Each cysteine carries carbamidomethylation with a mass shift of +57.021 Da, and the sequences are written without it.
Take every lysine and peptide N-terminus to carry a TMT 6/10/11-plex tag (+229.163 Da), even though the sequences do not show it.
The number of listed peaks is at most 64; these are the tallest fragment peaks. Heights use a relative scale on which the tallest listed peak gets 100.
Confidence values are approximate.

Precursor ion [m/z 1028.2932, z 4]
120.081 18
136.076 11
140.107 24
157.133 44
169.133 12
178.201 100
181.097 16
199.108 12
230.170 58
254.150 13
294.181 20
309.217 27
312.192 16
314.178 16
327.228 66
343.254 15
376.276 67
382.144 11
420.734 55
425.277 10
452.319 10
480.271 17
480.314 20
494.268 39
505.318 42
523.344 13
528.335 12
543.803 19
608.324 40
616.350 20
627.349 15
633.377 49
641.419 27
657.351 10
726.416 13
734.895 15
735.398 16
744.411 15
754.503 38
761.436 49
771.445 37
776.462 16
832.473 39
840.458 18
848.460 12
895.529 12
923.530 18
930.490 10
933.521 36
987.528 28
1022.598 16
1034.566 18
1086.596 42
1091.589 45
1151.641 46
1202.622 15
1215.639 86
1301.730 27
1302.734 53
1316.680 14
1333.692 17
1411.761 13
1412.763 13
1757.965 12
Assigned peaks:
immonium F	120.08
immonium Y	136.08
internal PT-H2O	181.10
internal PT	199.11
whole tag	230.17
internal PVG	254.15
internal IPT-H2O	294.18
internal IPT	312.19
b3++	314.18
b1	343.25
y1	376.28
internal SM(+15.99)F	382.14
b5++	420.73
internal IPTL	425.28
a2	452.32
b2	480.31
b6++	494.27
y2	505.32
b7++	543.80
b8++	608.32
y3-NH3	616.35
b3	627.35
y3	633.38
b4	726.42
b11++	734.90
b11++ 13C	735.40
y4-NH3	744.41
y4	761.44
b5-CH4SO	776.46
y5	832.47
b5	840.46
b13++	848.46
b6-CH4SO	923.53
y6	933.52
b6	987.53
b7-CH4SO	1022.60
y7	1034.57
b7	1086.60
y8	1091.59
b8-CH4SO	1151.64
y9-NH3	1202.62
b8	1215.64
y10	1333.69
b10	1411.76
b10 13C	1412.76
y14	1757.97
Best candidate: LHM(+15.99)VNFVEPVGLNYSM(+15.99)FIPTLLNQGTTAQQEK
Reliability: 0.99
Molecular formula: C179[13C]8H295N43[15N]2O54S2
Matched intensity: 69%
Source protein: Peroxisomal acyl-coenzyme A oxidase 1 (Acox1, Q9R0H0)
Location: 91-122
Taxon: Mus musculus
Observed mass: 4109.144 Da

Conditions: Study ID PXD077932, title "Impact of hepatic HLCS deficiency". The sample originates from Mus musculus. Conditions of this sample: run type: fraction series; material: liver; genotype: Hlcs floxed; time: 24 h fasted; tmt mix: eGFP-injected control and iCre-injected Hlcs liver knockout; fraction: 12. Cleavage enzyme: trypsin. Acquisition details: instrument Orbitrap Fusion Lumos, fragmentation HCD.